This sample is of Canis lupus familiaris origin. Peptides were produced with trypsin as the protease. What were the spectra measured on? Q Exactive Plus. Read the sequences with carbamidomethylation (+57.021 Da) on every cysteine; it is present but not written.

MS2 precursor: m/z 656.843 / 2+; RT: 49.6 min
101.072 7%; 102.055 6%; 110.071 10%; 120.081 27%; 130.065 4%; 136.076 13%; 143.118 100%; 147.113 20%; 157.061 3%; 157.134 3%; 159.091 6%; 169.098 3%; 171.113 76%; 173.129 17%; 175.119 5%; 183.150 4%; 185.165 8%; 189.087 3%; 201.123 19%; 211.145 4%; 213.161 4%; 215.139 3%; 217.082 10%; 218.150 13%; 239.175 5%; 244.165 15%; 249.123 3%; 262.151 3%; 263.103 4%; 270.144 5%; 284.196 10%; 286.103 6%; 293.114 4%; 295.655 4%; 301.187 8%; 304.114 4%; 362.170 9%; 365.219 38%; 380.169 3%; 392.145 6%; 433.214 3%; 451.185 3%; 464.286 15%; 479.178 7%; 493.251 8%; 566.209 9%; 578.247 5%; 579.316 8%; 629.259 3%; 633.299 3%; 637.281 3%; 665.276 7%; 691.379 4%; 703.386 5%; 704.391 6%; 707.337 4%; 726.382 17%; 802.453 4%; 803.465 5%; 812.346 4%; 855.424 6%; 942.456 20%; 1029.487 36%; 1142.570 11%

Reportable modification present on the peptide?
No.

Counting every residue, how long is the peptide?
Peptide length = 12 residues.

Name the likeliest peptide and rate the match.
1. AVISSEFDVFAK: 0.99

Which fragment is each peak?
143.12 = a2; 171.11 = b2; 365.22 = y3; 1029.49 = y9; 120.08 = imm(F); 147.11 = y1; 942.46 = y8; 201.12 = y2-NH3; 726.38 = y6; 464.29 = y4; 218.15 = y2; 1142.57 = y10; 284.20 = b3; 217.08 = int SE; 362.17 = int FDV; 579.32 = y5; 185.17 = int VI-CO; 479.18 = int SEFD; 286.10 = int SSE-H2O; 102.06 = imm(E); 855.42 = y7; 392.15 = int EFD; 304.11 = int SSE; 263.10 = int FD; 213.16 = int VI; 189.09 = int SE-CO; 451.19 = int SSEF

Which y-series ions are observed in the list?
y1, y2, y3, y4, y5, y6, y7, y8, y9 and y10.

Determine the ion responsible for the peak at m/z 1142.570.
Peak at m/z 1142.570, assigned y10: the last 10 residues (ISSEFDVFAK), charge 1+.